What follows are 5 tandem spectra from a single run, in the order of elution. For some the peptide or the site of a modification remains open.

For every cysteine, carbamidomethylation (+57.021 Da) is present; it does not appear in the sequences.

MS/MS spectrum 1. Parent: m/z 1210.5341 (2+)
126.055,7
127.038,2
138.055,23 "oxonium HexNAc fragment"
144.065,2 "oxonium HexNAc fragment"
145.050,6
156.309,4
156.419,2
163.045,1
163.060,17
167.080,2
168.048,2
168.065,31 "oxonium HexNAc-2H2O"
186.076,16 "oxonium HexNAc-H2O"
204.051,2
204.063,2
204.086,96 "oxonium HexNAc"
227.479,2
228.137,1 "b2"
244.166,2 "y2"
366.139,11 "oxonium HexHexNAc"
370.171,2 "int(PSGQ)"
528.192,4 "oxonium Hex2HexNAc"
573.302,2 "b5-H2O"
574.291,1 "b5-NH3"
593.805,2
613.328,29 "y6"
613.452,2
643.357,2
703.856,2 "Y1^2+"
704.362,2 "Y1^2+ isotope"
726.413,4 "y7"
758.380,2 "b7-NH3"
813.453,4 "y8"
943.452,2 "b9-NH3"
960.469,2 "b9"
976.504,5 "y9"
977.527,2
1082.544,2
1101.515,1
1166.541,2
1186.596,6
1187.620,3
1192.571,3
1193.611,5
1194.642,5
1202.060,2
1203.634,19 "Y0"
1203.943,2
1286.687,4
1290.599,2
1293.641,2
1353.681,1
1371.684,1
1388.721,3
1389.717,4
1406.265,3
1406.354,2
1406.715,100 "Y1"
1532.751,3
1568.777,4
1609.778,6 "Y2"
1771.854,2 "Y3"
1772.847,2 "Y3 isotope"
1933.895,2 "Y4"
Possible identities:
  LN(+1216.42)YSLPSGQPK, fairly high, 90%
Share of listed intensity explained: 76% | Precursor neutral mass: 2419.054 Da

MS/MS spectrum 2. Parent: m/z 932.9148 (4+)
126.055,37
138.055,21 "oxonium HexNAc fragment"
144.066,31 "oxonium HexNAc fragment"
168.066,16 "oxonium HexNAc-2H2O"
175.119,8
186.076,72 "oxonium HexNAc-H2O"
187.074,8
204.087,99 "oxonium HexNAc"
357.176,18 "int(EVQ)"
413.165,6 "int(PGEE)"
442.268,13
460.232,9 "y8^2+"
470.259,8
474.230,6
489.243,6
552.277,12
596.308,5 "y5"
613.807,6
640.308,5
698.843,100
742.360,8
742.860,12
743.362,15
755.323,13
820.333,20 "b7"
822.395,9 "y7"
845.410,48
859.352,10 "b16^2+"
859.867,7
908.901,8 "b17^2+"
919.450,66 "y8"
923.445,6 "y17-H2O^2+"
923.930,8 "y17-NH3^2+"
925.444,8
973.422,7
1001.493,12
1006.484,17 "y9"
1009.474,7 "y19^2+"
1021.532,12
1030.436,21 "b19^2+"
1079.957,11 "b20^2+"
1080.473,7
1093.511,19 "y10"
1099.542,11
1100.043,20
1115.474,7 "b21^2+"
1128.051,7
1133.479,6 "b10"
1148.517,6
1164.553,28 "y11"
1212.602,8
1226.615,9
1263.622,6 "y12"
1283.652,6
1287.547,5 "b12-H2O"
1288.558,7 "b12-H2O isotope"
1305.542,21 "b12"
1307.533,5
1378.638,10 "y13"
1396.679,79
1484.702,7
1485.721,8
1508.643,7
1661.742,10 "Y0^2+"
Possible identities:
  EFHHGPDPTDTAPGEEVQDVASSPPESSFQK + O-linked sugar of composition HexNAc2 (+406.159 Da) (site open), fairly high, 90%
Precursor neutral mass: 3727.630 Da

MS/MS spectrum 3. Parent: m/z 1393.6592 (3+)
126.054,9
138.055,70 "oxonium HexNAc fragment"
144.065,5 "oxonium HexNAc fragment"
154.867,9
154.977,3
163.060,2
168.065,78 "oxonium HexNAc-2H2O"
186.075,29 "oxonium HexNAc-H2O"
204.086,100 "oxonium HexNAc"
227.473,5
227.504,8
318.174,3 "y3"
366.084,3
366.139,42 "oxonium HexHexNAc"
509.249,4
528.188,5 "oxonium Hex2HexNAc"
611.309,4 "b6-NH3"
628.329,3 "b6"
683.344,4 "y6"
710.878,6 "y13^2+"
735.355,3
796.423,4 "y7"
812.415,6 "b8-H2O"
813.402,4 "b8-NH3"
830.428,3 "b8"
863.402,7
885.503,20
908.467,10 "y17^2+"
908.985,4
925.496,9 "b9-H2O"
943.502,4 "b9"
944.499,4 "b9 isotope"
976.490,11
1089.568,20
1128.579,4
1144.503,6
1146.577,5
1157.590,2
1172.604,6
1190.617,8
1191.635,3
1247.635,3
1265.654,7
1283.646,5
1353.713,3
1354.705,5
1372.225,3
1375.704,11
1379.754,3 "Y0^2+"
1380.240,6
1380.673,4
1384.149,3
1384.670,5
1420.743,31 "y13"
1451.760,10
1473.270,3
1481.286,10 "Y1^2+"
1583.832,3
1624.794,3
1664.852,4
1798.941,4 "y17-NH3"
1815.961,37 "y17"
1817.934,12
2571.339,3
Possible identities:
  IADTN(+1419.50)ITTIPQGLPPSLTELHLDGNK picked at isotope +1, fairly high, 90%
Share of listed intensity explained: 67% | Precursor neutral mass: 4177.956 Da (M+1 peak)

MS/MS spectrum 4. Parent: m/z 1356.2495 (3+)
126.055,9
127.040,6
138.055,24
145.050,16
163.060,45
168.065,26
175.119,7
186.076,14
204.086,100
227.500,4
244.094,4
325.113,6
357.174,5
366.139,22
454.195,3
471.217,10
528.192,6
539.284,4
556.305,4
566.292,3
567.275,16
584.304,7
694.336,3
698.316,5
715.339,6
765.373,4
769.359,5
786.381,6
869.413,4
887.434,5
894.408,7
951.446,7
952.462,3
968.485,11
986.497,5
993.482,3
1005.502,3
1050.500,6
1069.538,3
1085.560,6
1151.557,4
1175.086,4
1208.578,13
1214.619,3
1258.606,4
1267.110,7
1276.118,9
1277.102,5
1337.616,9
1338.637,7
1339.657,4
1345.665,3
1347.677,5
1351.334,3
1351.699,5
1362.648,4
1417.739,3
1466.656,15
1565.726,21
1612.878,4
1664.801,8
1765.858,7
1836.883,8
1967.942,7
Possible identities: unknown
Precursor neutral mass: 4065.727 Da

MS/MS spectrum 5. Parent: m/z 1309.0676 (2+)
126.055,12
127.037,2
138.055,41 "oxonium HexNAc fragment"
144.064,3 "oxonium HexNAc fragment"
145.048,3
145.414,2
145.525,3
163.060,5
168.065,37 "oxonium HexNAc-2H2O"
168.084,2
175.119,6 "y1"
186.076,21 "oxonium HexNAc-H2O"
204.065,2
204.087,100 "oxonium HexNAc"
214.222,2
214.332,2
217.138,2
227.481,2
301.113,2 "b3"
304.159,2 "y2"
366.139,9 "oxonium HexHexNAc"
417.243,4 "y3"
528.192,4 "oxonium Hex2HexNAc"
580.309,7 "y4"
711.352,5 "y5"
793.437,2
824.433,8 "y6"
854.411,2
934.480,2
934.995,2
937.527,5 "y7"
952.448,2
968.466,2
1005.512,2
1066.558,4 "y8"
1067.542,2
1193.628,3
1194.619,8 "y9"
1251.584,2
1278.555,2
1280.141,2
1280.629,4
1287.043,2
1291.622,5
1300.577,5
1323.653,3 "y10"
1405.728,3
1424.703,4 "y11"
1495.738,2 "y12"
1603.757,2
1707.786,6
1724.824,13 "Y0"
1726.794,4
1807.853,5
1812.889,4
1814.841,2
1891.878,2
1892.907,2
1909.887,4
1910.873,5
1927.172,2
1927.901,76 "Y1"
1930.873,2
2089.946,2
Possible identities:
  DN(+892.32)ATEQEILMYLER, fairly high, 90%
Share of listed intensity explained: 75% | Precursor neutral mass: 2616.121 Da

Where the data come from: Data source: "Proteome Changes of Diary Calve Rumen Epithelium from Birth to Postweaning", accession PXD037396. Organism: Bos taurus. The study follows how the rumen epithelium of dairy calves changes in protein make-up from birth to after weaning. Male Holstein calves were sampled at day 0, 30, 60 and 90 of age, five per age. Their rumen epithelium was profiled by label-free shotgun proteomics. Sample details: strain: Holstein; material: rumen epithelium. The digestion used trypsin. The measurements used Q Exactive HF as the mass spectrometer and HCD for fragmentation.